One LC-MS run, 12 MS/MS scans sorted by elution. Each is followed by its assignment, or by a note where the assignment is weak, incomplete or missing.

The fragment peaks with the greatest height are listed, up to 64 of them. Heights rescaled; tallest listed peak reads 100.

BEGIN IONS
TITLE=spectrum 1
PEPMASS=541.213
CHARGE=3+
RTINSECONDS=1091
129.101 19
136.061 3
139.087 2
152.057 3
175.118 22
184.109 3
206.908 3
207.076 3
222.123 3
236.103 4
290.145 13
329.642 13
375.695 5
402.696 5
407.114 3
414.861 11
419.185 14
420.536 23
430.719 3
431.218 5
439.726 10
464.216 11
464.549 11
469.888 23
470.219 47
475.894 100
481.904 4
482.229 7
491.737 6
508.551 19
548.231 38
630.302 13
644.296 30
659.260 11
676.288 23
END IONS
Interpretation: S(ph)PS(ph)RTEKQEEDR 0.60; else S(ph)PSRT(ph)EKQEEDR 0.40
Same sequence; the site is what is uncertain.
Peaks accounted for (first sequence):
mz,ion
175.118,y1
290.145,y2
419.185,y3
548.231,y4
676.288,y5
402.696,y6++
659.260,y5-NH3
329.642,y5-H2O++
630.302,y10-H3PO4++
508.551,parent-H3PO4+++

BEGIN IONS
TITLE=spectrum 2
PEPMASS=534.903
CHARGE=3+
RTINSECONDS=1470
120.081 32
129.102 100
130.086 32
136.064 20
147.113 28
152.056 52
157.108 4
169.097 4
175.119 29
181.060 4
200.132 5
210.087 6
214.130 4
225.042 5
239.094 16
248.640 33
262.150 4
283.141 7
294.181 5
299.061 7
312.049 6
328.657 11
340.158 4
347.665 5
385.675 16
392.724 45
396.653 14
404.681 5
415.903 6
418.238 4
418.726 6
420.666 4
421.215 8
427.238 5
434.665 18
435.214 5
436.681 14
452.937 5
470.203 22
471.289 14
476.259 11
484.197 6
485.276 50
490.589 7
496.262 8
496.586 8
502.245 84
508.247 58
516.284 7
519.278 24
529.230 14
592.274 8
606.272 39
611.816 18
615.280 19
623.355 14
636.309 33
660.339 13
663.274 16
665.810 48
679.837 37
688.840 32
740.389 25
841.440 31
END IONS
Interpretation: RRNS(ph)C(cam)NVGGGGGGFK 0.99
Formula: C60H100N25O23PS
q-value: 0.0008
Peaks accounted for:
mz,ion
147.113,y1
294.181,y2
636.309,y8
157.108,b2++
214.130,b3++
434.665,b6++
484.197,b7++
129.102,y1-H2O
130.086,y1-NH3
248.640,b4-H3PO4++
328.657,b5-H3PO4++
385.675,b6-H3PO4++
435.214,b7-H3PO4++
606.272,b13-H3PO4++
502.245,parent-H3PO4+++
529.230,parent-NH3+++
120.081,imm(F)

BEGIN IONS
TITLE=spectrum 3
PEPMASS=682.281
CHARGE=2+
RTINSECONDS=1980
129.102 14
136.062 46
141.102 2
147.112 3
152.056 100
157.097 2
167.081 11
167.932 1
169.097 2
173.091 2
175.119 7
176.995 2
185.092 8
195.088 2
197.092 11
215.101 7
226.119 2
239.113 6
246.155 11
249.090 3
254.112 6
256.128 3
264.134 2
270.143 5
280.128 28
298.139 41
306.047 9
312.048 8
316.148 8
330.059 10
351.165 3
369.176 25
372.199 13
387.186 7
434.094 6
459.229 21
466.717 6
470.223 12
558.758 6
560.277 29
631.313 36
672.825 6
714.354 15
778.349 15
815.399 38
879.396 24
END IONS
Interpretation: (ac)-ATTATM(ox)ATSGS(ph)AR 0.85; else (ac)-ATTATM(ox)ATS(ph)GSAR 0.10
Same sequence; the site is what is uncertain.
Formula: C49H87N16O25PS
Peaks accounted for (first sequence):
mz,ion
175.119,y1
246.155,y2
215.101,b2
316.148,b3
387.186,b4
372.199,y4-H3PO4
459.229,y5-H3PO4
560.277,y6-H3PO4
631.313,y7-H3PO4
778.349,y8-H3PO4
879.396,y9-H3PO4
197.092,b2-H2O
298.139,b3-H2O
369.176,b4-H2O
470.223,b5-H2O
173.091,int. TA
249.090,int. TM(ox)

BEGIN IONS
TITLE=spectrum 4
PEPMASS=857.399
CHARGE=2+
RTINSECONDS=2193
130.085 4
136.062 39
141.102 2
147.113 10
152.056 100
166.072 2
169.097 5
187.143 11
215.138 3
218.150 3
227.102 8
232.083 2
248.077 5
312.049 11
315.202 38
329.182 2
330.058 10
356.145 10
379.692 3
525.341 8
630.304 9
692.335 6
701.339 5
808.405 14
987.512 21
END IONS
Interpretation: TLNAETPKS(ph)S(ph)PLPAK 0.65; else TLNAET(ph)PKSS(ph)PLPAK 0.30
Same sequence; the site is what is uncertain.
Peaks accounted for (first sequence):
mz,ion
147.113,y1
218.150,y2
315.202,y3
525.341,y5
692.335,y6
215.138,b2
329.182,b3
630.304,b6
130.085,y1-NH3
701.339,y13-H3PO4++
187.143,a2
808.405,parent-H3PO4++

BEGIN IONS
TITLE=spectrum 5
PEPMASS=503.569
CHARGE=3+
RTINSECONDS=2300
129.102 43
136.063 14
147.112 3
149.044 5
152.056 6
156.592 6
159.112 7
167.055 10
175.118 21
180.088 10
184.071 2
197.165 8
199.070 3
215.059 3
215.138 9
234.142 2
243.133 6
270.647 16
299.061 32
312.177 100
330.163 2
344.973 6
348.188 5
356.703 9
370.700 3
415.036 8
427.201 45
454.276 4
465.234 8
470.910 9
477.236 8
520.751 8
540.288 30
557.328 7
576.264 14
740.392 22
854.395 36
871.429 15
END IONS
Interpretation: KLESVGS(ph)GMLDHR 0.99
Formula: C59H102N19O23PS
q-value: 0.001
Peaks accounted for:
mz,ion
175.118,y1
312.177,y2
156.592,y2++
427.201,y3
540.288,y4
270.647,y4++
557.328,b5
854.395,y8-H3PO4
477.236,y9-H3PO4++
520.751,y10-H3PO4++
740.392,b8-H3PO4
370.700,b8-H3PO4++
871.429,b9-H3PO4
470.910,parent-H3PO4+++
215.138,int. LE-CO
243.133,int. LE
330.163,int. LES

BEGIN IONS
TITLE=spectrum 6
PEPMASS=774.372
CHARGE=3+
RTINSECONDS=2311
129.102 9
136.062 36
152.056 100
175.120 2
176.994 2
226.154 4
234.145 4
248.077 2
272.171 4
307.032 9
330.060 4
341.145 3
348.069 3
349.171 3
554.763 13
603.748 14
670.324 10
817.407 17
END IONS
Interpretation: KKPGDASSLPDAGLS(ph)PGSQVDSK 0.60; else another sequence or form 0.40
Peaks accounted for:
mz,ion
234.145,y2
349.171,y3
817.407,y8
129.102,b2++
670.324,y14-H3PO4++

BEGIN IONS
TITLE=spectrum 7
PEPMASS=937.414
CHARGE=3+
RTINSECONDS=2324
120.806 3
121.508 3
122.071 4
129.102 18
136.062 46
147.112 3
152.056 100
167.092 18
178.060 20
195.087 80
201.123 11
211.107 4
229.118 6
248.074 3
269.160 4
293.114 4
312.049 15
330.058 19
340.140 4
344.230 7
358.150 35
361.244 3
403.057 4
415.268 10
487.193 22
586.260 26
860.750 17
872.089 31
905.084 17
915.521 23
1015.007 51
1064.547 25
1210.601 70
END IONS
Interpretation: GHYEVTGS(ph)DDETGKLQGSGVSLAS(ph)KK 0.25; else GHYEVT(ph)GSDDETGKLQGSGVSLAS(ph)KK 0.20; else GHYEVTGSDDET(ph)GKLQGSGVSLAS(ph)KK 0.10; else GHYEVTGS(ph)DDETGKLQGSGVS(ph)LASKK 0.05; else another sequence or form 0.40
Same sequence; the site is what is uncertain.
Peaks accounted for (first sequence):
mz,ion
147.112,y1
195.087,b2
358.150,b3
487.193,b4
586.260,b5
129.102,y1-H2O
344.230,y3-H3PO4
415.268,y4-H3PO4
915.521,y10-H3PO4
340.140,b3-H2O
167.092,a2

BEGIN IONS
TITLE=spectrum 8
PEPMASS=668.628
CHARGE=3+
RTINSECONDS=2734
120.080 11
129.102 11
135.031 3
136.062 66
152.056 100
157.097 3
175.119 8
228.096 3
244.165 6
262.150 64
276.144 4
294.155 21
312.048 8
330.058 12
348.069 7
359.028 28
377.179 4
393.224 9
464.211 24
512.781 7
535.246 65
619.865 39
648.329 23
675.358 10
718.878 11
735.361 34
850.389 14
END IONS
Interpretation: GVHVS(ph)FTTGSTDSLASDSR 0.25; else GVHVSFTTGS(ph)TDSLASDSR 0.25; else GVHVSFT(ph)TGSTDSLASDSR 0.20; else GVHVSFTT(ph)GSTDSLASDSR 0.20
Same sequence; the site is what is uncertain.
Peaks accounted for (first sequence):
mz,ion
175.119,y1
262.150,y2
377.179,y3
464.211,y4
535.246,y5
648.329,y6
735.361,y7
850.389,y8
157.097,b2
294.155,b3
393.224,b4
276.144,b3-H2O
129.102,a2
120.080,imm(F)

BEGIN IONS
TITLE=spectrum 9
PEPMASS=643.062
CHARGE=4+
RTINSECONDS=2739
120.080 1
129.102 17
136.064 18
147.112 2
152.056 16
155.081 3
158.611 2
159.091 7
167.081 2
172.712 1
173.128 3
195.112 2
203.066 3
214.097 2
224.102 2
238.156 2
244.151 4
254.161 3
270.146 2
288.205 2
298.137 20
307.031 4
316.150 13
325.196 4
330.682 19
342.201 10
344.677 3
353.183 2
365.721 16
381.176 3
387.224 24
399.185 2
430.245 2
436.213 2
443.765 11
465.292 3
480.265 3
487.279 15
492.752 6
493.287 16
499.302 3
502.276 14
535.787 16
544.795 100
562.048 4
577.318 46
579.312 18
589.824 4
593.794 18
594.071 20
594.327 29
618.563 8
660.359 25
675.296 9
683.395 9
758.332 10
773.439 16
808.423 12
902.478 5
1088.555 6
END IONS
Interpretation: RPAPAVS(ph)PGSWKPGPPGS(ph)PRPWK 0.95
Formula: C112H171N33O33P2
Peaks accounted for:
mz,ion
147.112,y1
430.245,y3
683.395,y5
342.201,y5++
254.161,b2
325.196,b3
493.287,b5
129.102,y1-H2O
502.276,y9-H3PO4++
579.312,y11-H3PO4++
808.423,y15-H3PO4++
902.478,b10-H3PO4
1088.555,b11-H3PO4
465.292,a5
618.563,parent-H3PO4++++
159.091,imm(W)

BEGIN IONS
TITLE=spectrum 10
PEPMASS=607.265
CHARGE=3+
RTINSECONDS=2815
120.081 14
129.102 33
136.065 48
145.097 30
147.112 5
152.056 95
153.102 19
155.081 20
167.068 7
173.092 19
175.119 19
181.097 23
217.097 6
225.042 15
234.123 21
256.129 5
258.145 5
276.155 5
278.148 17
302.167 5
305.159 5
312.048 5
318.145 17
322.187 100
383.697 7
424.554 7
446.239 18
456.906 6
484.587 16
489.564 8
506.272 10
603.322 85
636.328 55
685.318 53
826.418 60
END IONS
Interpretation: TAT(ph)PPGYKPGS(ph)PPSFR 0.85; else T(ph)ATPPGYKPGS(ph)PPSFR 0.10
Same sequence; the site is what is uncertain.
Formula: C76H116N20O28P2
Peaks accounted for (first sequence):
mz,ion
175.119,y1
322.187,y2
506.272,y4
603.322,y5
302.167,y5++
685.318,y12++
489.564,y13+++
173.092,b2
305.159,y2-NH3
826.418,y8-H3PO4
636.328,y12-H3PO4++
155.081,b2-H2O
256.129,b3-H3PO4
145.097,a2
318.145,int. PGY
446.239,int. PGYK
120.081,imm(F)

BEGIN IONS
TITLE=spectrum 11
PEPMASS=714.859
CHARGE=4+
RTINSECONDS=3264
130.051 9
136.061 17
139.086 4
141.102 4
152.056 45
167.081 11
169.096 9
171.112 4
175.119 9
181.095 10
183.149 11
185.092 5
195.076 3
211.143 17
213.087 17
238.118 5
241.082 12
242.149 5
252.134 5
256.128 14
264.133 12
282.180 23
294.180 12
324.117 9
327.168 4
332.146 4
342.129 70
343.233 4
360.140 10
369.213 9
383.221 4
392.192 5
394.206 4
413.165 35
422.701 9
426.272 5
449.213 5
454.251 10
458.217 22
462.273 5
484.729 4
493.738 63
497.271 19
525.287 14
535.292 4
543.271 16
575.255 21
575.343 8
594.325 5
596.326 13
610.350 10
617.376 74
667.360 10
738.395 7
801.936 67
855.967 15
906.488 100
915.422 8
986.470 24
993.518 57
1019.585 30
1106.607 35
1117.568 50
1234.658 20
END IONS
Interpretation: SPPGAGGS(ph)PPGAAVAPSALQLSPAAAAAAAHR 0.50; else S(ph)PPGAGGSPPGAAVAPSALQLSPAAAAAAAHR 0.40
Same sequence; the site is what is uncertain.
Peaks accounted for (first sequence):
mz,ion
175.119,y1
454.251,y4
525.287,y5
596.326,y6
667.360,y7
738.395,y8
906.488,y10
993.518,y11
497.271,y11++
1106.607,y12
1234.658,y13
801.936,y17++
185.092,b2
167.081,b2-H2O
264.133,b3-H2O
392.192,b5-H2O
449.213,b6-H2O
915.422,b12-H3PO4
986.470,b13-H3PO4
238.118,int. APS-H2O
242.149,int. AAV
252.134,int. PPG
256.128,int. APS
327.168,int. APSA
369.213,int. PSAL
394.206,int. PPGAA
426.272,int. ALQL
610.350,int. PSALQL

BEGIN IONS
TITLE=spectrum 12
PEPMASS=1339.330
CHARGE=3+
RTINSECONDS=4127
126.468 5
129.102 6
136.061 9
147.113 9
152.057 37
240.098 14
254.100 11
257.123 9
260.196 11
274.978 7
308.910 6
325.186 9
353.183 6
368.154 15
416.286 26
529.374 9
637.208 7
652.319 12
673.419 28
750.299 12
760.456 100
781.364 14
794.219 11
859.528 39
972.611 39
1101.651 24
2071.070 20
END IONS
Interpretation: ANS(ph)HFIEEQQAQQQLIVEQQDEQLELVSGSIGVLK 0.90
Formula: C170H276N47O63P
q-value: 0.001
Peaks accounted for:
mz,ion
147.113,y1
260.196,y2
416.286,y4
529.374,y5
673.419,y7
760.456,y8
859.528,y9
972.611,y10
1101.651,y11
2071.070,y19
637.208,b5
750.299,b6
129.102,y1-H2O
652.319,b6-H3PO4
781.364,b7-H3PO4
257.123,int. QQ

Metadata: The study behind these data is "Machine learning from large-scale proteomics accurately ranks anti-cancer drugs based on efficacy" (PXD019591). The sample comes from Homo sapiens. Proteomic and phosphoproteomic profiling of a panel of AML, esophageal and hepatocellular carcinoma cell lines, each grown in three independent cultures, to train a machine learning model that ranks anti-cancer drugs by efficacy. Runs are basal profiles without drug treatment. Protease used: trypsin. Mass spectrometer used: Q Exactive Plus.